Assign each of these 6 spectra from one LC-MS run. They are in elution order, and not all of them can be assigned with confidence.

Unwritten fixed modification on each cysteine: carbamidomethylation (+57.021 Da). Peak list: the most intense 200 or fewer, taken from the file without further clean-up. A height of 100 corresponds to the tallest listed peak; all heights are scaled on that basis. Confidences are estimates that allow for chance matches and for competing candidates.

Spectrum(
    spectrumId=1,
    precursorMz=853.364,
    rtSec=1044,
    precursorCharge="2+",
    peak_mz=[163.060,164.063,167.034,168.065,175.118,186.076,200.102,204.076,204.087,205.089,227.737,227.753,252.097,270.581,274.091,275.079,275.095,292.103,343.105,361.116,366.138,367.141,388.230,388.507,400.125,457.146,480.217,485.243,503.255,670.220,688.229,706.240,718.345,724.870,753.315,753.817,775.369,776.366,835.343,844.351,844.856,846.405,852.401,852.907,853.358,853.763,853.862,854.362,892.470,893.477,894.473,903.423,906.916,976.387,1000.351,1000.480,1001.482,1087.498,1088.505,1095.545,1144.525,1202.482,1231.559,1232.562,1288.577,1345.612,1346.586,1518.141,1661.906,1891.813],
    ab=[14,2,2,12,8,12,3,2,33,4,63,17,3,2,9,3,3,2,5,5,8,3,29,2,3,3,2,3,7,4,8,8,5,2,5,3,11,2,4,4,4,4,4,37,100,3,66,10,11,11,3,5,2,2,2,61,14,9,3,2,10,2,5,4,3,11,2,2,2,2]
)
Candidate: EACGGSGSPGAGGGTN[+0.9840]GGVR, near certain, 99%
Bonds covered: 14 of 19
Assignments:
175.118,y1
275.079,int CGG
343.105,b3-18
361.116,b3
388.230,y4
400.125,b4-18
457.146,b5-18
503.255,y5
688.229,b8-18
706.240,b8
718.345,y8
753.315,y18^2
753.817,y18^2 isotope
775.369,y9
776.366,y9 isotope
844.351,p-18^2
844.856,p-18^2 isotope
846.405,y10
853.358,p^2
853.862,p^2 isotope
854.362,p^2 2nd isotope
903.423,y11
1000.480,y12
1001.482,y12 isotope
1087.498,y13
1088.505,y13 isotope
1144.525,y14
1231.559,y15
1232.562,y15 isotope
1288.577,y16
1345.612,y17

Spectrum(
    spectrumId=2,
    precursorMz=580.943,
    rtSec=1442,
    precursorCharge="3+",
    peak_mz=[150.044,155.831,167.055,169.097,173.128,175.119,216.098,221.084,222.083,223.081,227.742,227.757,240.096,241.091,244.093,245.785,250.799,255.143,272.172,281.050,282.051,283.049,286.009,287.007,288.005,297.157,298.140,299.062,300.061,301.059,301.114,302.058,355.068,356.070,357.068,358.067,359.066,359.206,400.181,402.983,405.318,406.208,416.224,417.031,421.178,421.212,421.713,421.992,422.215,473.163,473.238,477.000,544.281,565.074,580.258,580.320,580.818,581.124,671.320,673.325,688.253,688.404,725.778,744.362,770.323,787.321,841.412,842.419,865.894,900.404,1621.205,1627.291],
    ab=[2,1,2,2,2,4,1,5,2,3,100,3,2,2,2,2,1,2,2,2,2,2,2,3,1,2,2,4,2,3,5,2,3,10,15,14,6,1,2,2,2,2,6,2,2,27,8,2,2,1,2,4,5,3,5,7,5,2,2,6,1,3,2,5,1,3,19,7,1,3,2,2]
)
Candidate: GDQVSQN[+0.9840]GLPAEQGSPR, near certain, 98%
Bonds covered: 11 of 16
Assignments:
175.119,y1
255.143,y2-17
272.172,y2
298.140,int PAE
301.114,b3
359.206,y3
400.181,b4
416.224,y4
421.212,y8^2
421.713,y8^2 isotope
422.215,y8^2 2nd isotope
544.281,y5
671.320,y13^2
673.325,y6
744.362,y7
787.321,b8
841.412,y8
842.419,y8 isotope
900.404,b9

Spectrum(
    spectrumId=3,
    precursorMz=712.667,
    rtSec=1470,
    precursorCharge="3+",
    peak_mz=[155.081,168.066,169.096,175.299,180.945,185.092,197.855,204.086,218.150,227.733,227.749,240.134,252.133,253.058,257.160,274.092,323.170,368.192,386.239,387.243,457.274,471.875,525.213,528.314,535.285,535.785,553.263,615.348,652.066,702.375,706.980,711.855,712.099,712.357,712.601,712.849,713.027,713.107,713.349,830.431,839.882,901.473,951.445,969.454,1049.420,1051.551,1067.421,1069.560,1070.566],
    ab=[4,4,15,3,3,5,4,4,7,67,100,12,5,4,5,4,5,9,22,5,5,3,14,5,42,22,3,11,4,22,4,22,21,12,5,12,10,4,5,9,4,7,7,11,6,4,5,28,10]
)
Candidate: AT[+79.9663]PATEESTVPAAQSSAAPAAK, very likely, 95%
Bonds covered: 10 of 21
Assignments:
155.081,b2-98
169.096,int PA
218.150,y2
240.134,int PAA
252.133,b3-98
253.058,b2
323.170,b4-98
368.192,int PAAQ
386.239,y4
387.243,y4 isotope
457.274,y5
528.314,y6
535.285,y12^2
535.785,y12^2 isotope
553.263,b6-98
615.348,y7
702.375,y8
830.431,y9
901.473,y10
969.454,b10-98
1049.420,b10-18
1051.551,y12-18
1067.421,b10
1069.560,y12
1070.566,y12 isotope

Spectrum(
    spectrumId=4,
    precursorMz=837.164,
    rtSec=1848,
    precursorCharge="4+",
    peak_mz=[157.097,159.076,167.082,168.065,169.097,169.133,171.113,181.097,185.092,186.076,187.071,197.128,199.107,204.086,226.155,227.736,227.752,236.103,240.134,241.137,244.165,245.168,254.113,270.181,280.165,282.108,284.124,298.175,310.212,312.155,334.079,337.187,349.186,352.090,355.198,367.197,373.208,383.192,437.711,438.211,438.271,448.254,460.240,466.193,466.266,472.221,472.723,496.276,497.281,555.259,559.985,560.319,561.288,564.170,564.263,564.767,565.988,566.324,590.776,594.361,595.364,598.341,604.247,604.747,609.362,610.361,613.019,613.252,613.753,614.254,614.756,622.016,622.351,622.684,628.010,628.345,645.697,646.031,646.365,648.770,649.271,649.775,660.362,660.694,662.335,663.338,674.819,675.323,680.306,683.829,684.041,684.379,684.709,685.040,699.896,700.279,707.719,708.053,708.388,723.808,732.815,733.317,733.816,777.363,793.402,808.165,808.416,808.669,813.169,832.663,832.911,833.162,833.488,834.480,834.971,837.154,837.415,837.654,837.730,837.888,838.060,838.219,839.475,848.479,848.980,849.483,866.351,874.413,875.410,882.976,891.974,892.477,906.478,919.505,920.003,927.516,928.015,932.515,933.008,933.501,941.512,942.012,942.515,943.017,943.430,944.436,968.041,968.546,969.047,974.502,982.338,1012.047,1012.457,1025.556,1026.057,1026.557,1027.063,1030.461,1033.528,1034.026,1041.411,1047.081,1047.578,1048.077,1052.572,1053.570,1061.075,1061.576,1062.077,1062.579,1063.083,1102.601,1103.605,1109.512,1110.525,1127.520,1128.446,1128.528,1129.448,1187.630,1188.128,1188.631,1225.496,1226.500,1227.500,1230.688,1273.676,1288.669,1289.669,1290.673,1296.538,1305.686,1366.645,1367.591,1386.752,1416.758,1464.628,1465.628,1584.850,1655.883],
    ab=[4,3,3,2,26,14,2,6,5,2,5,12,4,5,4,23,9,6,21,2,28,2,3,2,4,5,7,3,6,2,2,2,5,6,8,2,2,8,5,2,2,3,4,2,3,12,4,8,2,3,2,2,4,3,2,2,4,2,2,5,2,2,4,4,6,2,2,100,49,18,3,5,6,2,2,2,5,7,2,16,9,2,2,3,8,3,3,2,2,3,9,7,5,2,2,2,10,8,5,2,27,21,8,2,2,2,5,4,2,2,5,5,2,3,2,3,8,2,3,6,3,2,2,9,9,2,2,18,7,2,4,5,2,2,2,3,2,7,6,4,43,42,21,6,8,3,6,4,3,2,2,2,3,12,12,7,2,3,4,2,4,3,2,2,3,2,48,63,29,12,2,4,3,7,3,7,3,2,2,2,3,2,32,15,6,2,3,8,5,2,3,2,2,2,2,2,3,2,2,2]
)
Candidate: ADPVLLNNHSNLKPAPTVPAAPSS[+79.9663]PDTTSEPK, near certain, 99%
Bonds covered: 23 of 31
Assignments:
157.097,int PS-28
159.076,a2
167.082,int PS-18
169.097,int PA
169.133,int PV-28
171.113,int PT-28
181.097,int PT-18
185.092,int PS
187.071,b2
197.128,int PV
199.107,int PT
226.155,y2-18
240.134,int PAA
241.137,int PAA isotope
244.165,y2
245.168,y2 isotope
280.165,int PTV-18
284.124,b3
298.175,int PTV
310.212,int PVL
312.155,int DPV
334.079,int PSS[+79.9663]-18
337.187,int PAAP
352.090,int PSS[+79.9663]
355.198,y3-18
367.197,int PAPT
373.208,y3
383.192,b4
437.711,y8^2
438.211,y8^2 isotope
460.240,y4
466.266,int PAPTV
472.221,y9-98^2
472.723,y9-98^2 isotope
496.276,b5
497.281,b5 isotope
561.288,y5
564.170,int PSS[+79.9663]PD
564.263,y11-98^2
564.767,y11-98^2 isotope
604.247,y11-18^2
604.747,y11-18^2 isotope
609.362,b6
610.361,b6 isotope
613.252,y11^2
613.753,y11^2 isotope
614.254,y11^2 2nd isotope
614.756,y11^2 3rd isotope
628.010,b18^3
628.345,b18^3 isotope
648.770,y12^2
649.271,y12^2 isotope
649.775,y12^2 2nd isotope
660.362,b19^3
660.694,b19^3 isotope
662.335,y6
663.338,y6 isotope
683.829,y14-98^2
684.041,b20^3
684.379,b20^3 isotope
684.709,b20^3 2nd isotope
685.040,b20^3 3rd isotope
707.719,b21^3
708.053,b21^3 isotope
708.388,b21^3 2nd isotope
723.808,y14-18^2
732.815,y14^2
733.317,y14^2 isotope
733.816,y14^2 2nd isotope
777.363,y7
832.663,p-18^4
832.911,p-17^4
833.162,p-17^4 isotope
874.413,y8
875.410,y8 isotope
882.976,b17-18^2
891.974,b17^2
892.477,b17^2 isotope
932.515,b18-18^2
941.512,b18^2
942.012,b18^2 isotope
942.515,b18^2 2nd isotope
943.017,b18^2 3rd isotope
943.430,y9-98
944.436,y9-98 isotope
974.502,b9
1025.556,b20^2
1026.057,b20^2 isotope
1026.557,b20^2 2nd isotope
1027.063,b20^2 3rd isotope
1030.461,y10-98
1041.411,y9
1052.572,b21-17^2
1061.075,b21^2
1061.576,b21^2 isotope
1062.077,b21^2 2nd isotope
1062.579,b21^2 3rd isotope
1127.520,y11-98
1128.446,y10
1128.528,y11-98 isotope
1129.448,y10 isotope
1187.630,b24-98^2
1188.128,b24-98^2 isotope
1188.631,b24-98^2 2nd isotope
1225.496,y11
1226.500,y11 isotope
1227.500,y11 2nd isotope
1288.669,b12
1289.669,b12 isotope
1290.673,b12 2nd isotope
1296.538,y12
1366.645,y14-98
1416.758,b13
1464.628,y14
1465.628,y14 isotope
1584.850,b15

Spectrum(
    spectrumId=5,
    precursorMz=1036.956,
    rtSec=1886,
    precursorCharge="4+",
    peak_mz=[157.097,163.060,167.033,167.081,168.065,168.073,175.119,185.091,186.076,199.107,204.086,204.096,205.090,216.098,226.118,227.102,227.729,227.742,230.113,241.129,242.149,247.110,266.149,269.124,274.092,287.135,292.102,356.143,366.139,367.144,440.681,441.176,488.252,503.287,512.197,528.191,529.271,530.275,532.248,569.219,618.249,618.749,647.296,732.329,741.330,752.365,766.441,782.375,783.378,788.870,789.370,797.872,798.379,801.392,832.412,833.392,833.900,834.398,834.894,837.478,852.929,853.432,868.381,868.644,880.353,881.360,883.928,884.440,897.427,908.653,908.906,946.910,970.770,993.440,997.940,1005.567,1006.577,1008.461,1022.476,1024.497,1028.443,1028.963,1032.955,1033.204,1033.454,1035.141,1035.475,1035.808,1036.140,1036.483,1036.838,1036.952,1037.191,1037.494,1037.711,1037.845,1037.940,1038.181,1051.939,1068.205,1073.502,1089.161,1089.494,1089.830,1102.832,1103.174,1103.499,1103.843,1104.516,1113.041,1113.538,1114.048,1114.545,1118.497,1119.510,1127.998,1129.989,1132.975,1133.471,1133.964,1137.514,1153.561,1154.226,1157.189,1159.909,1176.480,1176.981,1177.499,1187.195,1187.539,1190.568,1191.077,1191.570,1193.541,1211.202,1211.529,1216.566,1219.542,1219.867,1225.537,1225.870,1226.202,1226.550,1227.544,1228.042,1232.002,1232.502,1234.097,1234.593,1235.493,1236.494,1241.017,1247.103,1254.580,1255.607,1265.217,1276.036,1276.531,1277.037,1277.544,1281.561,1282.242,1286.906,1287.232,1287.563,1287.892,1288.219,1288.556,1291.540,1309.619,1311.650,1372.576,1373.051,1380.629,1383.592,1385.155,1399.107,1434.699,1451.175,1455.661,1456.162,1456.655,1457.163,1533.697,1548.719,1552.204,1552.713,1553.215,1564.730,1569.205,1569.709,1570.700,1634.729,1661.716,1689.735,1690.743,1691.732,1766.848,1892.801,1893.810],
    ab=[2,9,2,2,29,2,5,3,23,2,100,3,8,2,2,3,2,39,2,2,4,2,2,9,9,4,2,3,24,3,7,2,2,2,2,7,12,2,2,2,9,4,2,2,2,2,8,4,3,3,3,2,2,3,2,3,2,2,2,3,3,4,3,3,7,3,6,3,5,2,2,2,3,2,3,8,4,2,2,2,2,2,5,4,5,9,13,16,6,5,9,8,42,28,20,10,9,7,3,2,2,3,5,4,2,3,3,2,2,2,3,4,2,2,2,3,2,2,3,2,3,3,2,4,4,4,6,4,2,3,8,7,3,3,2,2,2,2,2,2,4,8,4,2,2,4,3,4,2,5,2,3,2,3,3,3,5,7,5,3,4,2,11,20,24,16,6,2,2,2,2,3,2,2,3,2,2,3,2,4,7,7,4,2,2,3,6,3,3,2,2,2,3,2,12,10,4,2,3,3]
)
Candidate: ASQPSPPAHEAGYSTLAQSYTSDHPSELPEEPSS[+79.9663]PQER, likely, 70% or ASQPSPPAHEAGYSTLAQSYTSDHPSELPEEPS[+79.9663]SPQER, long shot, 15%
Assignments (best match):
175.119,y1
266.149,int PPA
269.124,b3-18
287.135,b3
356.143,int PEE
440.681,y7^2
441.176,int TSDH
529.271,y4
530.275,y4 isotope
532.248,int PPAHE
618.249,y10^2
618.749,y10^2 isotope
647.296,b13^2
732.329,b15-18^2
741.330,b15^2
782.375,y7-98
783.378,y7-98 isotope
788.870,b16-18^2
789.370,b16-18^2 isotope
797.872,b16^2
798.379,b16^2 isotope
833.392,b17^2
833.900,b17^2 isotope
834.398,b17^2 2nd isotope
834.894,b17^2 3rd isotope
880.353,y7
881.360,y7 isotope
897.427,b18^2
970.770,b28^3
1022.476,b20^2
1036.952,p^4
1073.502,b11
1089.161,b31^3
1089.494,b31^3 isotope
1089.830,b31^3 2nd isotope
1132.975,y19^2
1133.471,y19^2 isotope
1133.964,y19^2 2nd isotope
1137.514,y10-98
1176.480,y20^2
1176.981,y20^2 isotope
1225.537,y33^3
1225.870,y33^3 isotope
1226.202,y33^3 2nd isotope
1232.002,y21-17^2
1232.502,y21-17^2 isotope
1235.493,y10
1236.494,y10 isotope
1276.036,y22^2
1276.531,y22^2 isotope
1277.037,y22^2 2nd isotope
1277.544,y22^2 3rd isotope
1286.906,y35^3
1287.232,y35^3 isotope
1287.563,y35^3 2nd isotope
1287.892,y35^3 3rd isotope
1380.629,b14
1399.107,b27^2
1455.661,b28^2
1456.162,b28^2 isotope
1456.655,b28^2 2nd isotope
1457.163,b28^2 3rd isotope
1661.716,y14

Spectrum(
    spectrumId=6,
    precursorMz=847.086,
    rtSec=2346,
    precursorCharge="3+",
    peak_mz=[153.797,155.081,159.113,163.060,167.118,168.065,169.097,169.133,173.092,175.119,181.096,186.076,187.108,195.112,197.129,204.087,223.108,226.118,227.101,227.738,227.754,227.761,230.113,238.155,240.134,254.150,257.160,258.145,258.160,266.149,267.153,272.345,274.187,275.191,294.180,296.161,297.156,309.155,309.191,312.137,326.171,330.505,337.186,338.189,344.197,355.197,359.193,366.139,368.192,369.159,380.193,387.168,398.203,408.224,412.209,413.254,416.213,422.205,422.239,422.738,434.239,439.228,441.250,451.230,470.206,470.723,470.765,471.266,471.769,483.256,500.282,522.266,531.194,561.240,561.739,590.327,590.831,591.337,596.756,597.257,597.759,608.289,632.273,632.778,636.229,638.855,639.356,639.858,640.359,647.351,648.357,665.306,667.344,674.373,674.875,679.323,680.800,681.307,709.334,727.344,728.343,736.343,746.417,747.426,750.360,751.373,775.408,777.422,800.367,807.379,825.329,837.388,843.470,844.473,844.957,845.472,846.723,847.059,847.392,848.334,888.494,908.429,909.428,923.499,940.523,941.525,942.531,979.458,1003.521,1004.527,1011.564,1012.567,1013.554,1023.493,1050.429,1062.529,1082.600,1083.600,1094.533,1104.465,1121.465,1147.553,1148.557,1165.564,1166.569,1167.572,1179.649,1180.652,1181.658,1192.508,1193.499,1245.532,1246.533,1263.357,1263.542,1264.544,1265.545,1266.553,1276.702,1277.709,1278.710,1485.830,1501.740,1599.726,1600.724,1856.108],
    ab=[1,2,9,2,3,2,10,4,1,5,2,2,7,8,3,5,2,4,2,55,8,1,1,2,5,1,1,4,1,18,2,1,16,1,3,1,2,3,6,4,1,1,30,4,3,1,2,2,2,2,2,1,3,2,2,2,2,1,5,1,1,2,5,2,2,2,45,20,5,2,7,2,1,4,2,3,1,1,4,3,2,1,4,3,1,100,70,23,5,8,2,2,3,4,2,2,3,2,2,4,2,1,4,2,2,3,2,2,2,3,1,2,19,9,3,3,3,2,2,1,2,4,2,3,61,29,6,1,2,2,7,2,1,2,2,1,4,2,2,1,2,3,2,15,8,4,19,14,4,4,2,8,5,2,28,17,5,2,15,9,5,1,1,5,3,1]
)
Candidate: SVATGPMT[+79.9663]PQAAAPPAAPPVFPEVR, very likely, 95%
Bonds covered: 18 of 24
Assignments:
155.081,int GP
159.113,a2
167.118,int PP-28
169.097,b2-18
169.133,int PV-28
173.092,int AT
175.119,y1
187.108,b2
195.112,int PP
197.129,int PV
226.118,int PQ
227.101,int PE
230.113,int ATG
240.134,b3-18
257.160,y2-17
258.145,b3
266.149,int APP
267.153,int APP isotope
274.187,y2
275.191,y2 isotope
294.180,int PPV
297.156,int PQA
326.171,int PEV
337.186,int AAPP
338.189,int AAPP isotope
344.197,int PVF
359.193,b4
368.192,int PQAA
387.168,int TGPM
398.203,b5-18
416.213,b5
422.239,y7^2
422.738,y7^2 isotope
434.239,int PPAAP
439.228,int PQAAA
441.250,int PPVF
470.765,y8^2
471.266,y8^2 isotope
471.769,y8^2 2nd isotope
483.256,y4-17
500.282,y4
590.327,y11^2
590.831,y11^2 isotope
591.337,y11^2 2nd isotope
638.855,y12^2
639.356,y12^2 isotope
639.858,y12^2 2nd isotope
640.359,y12^2 3rd isotope
647.351,y5
648.357,y5 isotope
667.344,int PPVFPE
674.373,y13^2
674.875,y13^2 isotope
727.344,b8-98
728.343,b8-98 isotope
746.417,y6
747.426,y6 isotope
843.470,y7
844.473,y7 isotope
845.472,y7 2nd isotope
923.499,y8-17
940.523,y8
941.525,y8 isotope
942.531,y8 2nd isotope
1011.564,y9
1012.567,y9 isotope
1023.493,b11-98
1050.429,b10
1082.600,y10
1083.600,y10 isotope
1094.533,b12-98
1121.465,b11
1165.564,b13-98
1166.569,b13-98 isotope
1167.572,b13-98 2nd isotope
1179.649,y11
1180.652,y11 isotope
1181.658,y11 2nd isotope
1192.508,b12
1245.532,b13-18
1246.533,b13-18 isotope
1263.542,b13
1264.544,b13 isotope
1265.545,b13 2nd isotope
1266.553,b13 3rd isotope
1276.702,y12
1277.709,y12 isotope
1278.710,y12 2nd isotope
1501.740,b17-98
1599.726,b17
1600.724,b17 isotope

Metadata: For digestion, trypsin was used. The method of fragmentation was HCD.